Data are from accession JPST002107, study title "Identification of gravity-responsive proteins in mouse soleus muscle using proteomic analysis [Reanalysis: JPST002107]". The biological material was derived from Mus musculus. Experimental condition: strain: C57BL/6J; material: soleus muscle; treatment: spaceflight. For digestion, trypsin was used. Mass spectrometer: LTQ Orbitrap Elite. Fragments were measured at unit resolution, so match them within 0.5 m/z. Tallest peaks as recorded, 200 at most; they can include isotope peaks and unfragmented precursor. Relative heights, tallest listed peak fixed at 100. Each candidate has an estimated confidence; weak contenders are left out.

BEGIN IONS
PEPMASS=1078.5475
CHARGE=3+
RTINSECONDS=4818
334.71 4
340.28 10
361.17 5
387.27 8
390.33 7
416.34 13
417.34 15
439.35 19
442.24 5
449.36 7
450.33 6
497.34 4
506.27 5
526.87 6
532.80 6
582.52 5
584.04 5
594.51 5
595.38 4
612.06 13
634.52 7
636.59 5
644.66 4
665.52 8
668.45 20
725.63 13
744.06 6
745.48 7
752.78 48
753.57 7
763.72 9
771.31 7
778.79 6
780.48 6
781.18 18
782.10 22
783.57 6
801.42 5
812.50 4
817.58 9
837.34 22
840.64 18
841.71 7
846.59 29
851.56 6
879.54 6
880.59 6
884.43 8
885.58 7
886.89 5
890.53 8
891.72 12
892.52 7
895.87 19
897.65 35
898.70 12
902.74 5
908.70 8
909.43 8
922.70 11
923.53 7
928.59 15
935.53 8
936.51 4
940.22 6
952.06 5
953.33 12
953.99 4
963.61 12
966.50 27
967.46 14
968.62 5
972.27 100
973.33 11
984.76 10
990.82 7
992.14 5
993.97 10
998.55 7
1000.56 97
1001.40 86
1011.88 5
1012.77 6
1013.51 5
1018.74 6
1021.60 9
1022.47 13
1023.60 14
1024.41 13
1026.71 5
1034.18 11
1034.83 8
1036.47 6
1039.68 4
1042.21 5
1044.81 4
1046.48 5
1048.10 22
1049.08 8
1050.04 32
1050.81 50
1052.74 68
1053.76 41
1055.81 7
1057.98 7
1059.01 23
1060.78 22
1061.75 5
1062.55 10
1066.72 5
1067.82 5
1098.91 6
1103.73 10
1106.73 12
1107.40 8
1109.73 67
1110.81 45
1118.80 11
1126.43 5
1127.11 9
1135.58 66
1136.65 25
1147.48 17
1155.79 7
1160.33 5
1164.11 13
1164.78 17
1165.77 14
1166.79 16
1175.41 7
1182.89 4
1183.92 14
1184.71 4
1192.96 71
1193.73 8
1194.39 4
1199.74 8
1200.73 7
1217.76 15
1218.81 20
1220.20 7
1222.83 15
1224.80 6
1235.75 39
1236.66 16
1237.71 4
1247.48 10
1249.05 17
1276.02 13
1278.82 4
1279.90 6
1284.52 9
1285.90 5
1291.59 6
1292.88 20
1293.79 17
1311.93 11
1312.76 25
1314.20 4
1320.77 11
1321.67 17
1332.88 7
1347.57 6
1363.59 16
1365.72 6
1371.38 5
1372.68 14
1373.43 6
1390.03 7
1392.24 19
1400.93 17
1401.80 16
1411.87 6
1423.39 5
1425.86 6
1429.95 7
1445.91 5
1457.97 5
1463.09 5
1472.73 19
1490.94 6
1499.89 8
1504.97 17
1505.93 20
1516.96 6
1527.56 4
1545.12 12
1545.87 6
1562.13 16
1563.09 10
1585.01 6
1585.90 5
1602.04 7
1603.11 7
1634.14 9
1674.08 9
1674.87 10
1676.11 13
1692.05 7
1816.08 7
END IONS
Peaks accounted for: 416.34 is y(3), 668.45 is y(5), 783.57 is y(6), 840.64 is y(7), 1052.74 is y(9), 1278.82 is y(11), 1504.97 is y(13), 1634.14 is y(14), 817.58 is y(14)++, 972.27 is y(17)++, 1021.60 is y(18)++, 1106.73 is y(20)++, 1164.11 is y(21)++, 780.48 is b(6), 908.70 is b(7), 1022.47 is b(8), 1192.96 is b(10), 1062.55 is b(9)-NH3, 841.71 is y(7) isotope, 1053.76 is y(9) isotope
Sequence: (cam)-YASIC(cam)QQNGIVPIVEPEILPDGDHDLKR 25%